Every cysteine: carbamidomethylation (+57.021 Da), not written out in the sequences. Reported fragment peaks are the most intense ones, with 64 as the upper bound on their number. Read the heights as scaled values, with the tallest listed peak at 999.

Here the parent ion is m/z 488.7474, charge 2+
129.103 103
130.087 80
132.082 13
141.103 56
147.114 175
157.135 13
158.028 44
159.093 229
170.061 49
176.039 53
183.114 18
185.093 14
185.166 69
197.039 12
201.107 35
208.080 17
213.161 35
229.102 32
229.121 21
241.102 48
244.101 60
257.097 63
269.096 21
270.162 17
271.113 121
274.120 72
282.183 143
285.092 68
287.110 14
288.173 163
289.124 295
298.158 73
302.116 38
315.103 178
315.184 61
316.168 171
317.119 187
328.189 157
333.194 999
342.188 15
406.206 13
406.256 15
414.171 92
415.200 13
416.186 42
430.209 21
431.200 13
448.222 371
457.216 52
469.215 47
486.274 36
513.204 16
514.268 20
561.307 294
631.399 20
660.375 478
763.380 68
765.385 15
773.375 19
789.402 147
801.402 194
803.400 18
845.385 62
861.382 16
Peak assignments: y1 (147.11), y2 (333.19), y3 (448.22), y4 (561.31), y5 (660.38), y1-NH3 (130.09), y2-H2O (315.18), y2-NH3 (316.17), y3-H2O (430.21), a1 (129.10), int(VI-CO) (185.17), int(VI) (213.16), int(ID) (229.12), int(DW-CO) (274.12), int(DW) (302.12), int(VID) (328.19), int(IDW) (415.20), int(VIDW) (514.27), immonium W (159.09)
Suggested sequence: (carb)-LCVIDWK (probable, 90%)
Molecular formula: C44H69N11O12S | Monoisotopic mass: 975.4848 Da | Precursor mass error: -4.6 ppm | Explained intensity: 56% | Source protein: Mitochondrial genome maintenance exonuclease 1 (MGME1, Q9BQP7) | Organism: Homo sapiens | Neutral mass: 975.480 Da | Order taken from the database: L1-C2

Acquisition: The sample material stems from Homo sapiens. Digest: trypsin. Spectra were acquired by HCD fragmentation.